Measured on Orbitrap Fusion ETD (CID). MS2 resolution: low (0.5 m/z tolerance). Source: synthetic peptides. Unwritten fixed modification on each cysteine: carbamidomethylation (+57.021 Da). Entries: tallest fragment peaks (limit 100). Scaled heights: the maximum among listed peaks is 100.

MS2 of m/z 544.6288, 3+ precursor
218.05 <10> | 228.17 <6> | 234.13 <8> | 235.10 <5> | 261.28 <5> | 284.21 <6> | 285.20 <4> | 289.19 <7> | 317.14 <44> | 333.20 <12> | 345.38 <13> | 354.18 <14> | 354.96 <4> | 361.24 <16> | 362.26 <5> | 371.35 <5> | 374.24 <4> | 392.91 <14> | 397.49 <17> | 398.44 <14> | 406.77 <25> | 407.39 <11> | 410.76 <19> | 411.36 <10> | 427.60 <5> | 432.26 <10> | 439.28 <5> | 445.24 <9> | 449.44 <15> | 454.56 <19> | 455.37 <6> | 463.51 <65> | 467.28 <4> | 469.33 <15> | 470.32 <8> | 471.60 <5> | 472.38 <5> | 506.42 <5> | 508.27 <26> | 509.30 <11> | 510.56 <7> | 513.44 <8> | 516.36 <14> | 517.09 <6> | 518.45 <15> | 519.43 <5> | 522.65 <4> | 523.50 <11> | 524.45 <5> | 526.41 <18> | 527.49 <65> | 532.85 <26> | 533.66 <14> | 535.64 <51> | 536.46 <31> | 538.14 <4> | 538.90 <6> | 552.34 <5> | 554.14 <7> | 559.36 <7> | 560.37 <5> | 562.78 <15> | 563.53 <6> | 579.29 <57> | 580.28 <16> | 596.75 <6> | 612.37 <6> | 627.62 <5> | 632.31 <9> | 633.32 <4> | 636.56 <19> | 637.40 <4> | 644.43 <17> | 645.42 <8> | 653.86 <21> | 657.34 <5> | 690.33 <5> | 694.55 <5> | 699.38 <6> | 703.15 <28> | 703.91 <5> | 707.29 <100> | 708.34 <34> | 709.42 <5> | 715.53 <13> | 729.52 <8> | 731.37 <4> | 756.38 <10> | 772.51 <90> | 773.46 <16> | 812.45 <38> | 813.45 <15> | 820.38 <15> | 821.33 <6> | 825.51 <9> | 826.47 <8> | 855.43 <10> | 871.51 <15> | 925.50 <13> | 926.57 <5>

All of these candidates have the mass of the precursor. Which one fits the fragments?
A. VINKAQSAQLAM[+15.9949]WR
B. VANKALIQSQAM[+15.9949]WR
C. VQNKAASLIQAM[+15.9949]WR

C
Matching the b and y ions to the spectrum gives 17 for A, 15 for B and 23 for C.

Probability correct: 99%
Ion assignments:
  228.17 b2
  354.18 y5^2+
  361.24 y2
  362.26 y2 isotope
  406.77 b8^2+
  410.76 y6^2+
  463.51 b9^2+
  467.28 y7^2+
  508.27 y3
  509.30 y3 isotope
  518.45 b10-H2O^2+
  527.49 b10^2+
  562.78 b11^2+
  579.29 y4
  580.28 y4 isotope
  612.37 b6
  636.56 b12^2+
  690.33 y5-NH3
  699.38 b7
  703.15 y12^2+
  707.29 y5
  708.34 y5 isotope
  729.52 b13^2+
  812.45 b8
  813.45 b8 isotope
  820.38 y6
  821.33 y6 isotope
  925.50 b9
  926.57 b9 isotope